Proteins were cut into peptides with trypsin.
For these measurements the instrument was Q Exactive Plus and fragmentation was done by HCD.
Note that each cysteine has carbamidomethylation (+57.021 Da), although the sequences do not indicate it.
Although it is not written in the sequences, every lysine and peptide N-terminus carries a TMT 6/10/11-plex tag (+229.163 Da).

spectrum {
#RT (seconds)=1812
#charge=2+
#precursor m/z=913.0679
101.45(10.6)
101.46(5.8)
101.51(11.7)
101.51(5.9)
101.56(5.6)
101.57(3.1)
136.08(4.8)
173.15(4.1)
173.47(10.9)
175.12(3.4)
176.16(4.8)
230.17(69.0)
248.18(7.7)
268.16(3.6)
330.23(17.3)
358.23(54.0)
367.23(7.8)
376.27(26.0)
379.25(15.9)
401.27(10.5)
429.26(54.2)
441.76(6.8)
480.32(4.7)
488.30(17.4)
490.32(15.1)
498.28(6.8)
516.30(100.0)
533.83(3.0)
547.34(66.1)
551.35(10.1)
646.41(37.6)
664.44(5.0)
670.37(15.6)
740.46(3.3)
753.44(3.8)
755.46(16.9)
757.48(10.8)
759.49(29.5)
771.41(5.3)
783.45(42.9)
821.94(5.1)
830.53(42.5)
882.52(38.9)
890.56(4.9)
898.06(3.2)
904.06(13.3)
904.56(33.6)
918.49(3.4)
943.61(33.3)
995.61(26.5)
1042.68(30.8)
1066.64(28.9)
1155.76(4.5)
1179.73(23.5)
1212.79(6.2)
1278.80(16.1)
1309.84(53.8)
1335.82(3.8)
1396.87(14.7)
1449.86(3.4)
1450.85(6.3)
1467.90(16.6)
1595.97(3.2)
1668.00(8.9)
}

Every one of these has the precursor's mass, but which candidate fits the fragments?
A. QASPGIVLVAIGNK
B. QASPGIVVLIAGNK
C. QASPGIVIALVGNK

Answer: C
Matched b and y ions: 21 for A, 19 for B and 25 for C.

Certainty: 0.99
Assigned peaks: 230.17 = intact tag | 268.16 = internal-PGI | 330.23 = a1 | 358.23 = b1 | 367.23 = internal-PGIV | 376.27 = y1 | 401.27 = a2 | 429.26 = b2 | 480.32 = internal-PGIVI | 488.30 = a3 | 490.32 = y2 | 498.28 = b3-18 | 516.30 = b3 | 547.34 = y3 | 551.35 = internal-PGIVIA | 646.41 = y4 | 670.37 = b5 | 755.46 = a6 | 759.49 = y5 | 783.45 = b6 | 830.53 = y6 | 882.52 = b7 | 904.06 = precursor-18^2 | 904.56 = precursor-17^2 | 943.61 = y7 | 995.61 = b8 | 1042.68 = y8 | 1066.64 = b9 | 1155.76 = y9 | 1179.73 = b10 | 1212.79 = y10 | 1278.80 = b11 | 1309.84 = y11 | 1335.82 = b12 | 1396.87 = y12 | 1449.86 = b13 | 1467.90 = y13